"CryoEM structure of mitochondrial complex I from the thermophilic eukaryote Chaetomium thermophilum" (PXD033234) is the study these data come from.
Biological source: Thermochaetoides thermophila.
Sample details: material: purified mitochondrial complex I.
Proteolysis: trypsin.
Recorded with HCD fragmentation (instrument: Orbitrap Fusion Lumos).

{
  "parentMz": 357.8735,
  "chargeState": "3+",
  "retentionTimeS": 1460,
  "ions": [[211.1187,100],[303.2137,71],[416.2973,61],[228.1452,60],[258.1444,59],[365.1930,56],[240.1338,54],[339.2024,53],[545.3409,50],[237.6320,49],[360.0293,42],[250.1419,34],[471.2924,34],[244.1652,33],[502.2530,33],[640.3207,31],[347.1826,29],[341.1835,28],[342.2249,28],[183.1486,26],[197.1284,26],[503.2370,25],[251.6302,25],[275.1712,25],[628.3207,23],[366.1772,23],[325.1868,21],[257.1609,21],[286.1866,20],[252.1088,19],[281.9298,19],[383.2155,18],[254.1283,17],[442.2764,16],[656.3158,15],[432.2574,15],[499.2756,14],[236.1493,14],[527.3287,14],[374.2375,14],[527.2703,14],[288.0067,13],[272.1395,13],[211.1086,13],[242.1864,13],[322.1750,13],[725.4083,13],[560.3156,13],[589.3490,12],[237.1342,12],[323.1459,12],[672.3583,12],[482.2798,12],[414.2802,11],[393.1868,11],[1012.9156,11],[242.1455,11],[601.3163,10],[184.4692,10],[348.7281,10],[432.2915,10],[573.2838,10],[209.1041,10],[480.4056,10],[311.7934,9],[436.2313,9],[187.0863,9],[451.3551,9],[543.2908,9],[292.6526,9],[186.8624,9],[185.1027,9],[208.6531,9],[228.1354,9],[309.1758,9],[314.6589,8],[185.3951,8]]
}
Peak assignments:
236.1493  y4^2
251.6302  b4^2
252.1088  b2
257.1609  y2-18
258.1444  y2-17
275.1712  y2
292.6526  b5-17^2
325.1868  int PVQ
347.1826  b3-18
365.1930  b3
374.2375  y3
471.2924  y4
502.2530  b4
601.3163  b5
Putative peptide: HNIHVPVQK (0.99)
Modified residues: none
Chemical formula: C48H78N16O12
Calculated mass: 1070.5985 Da
Share of listed intensity explained: 22%
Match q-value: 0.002
Neutral mass: 1070.599 Da
Specificity: one end was not made by the enzyme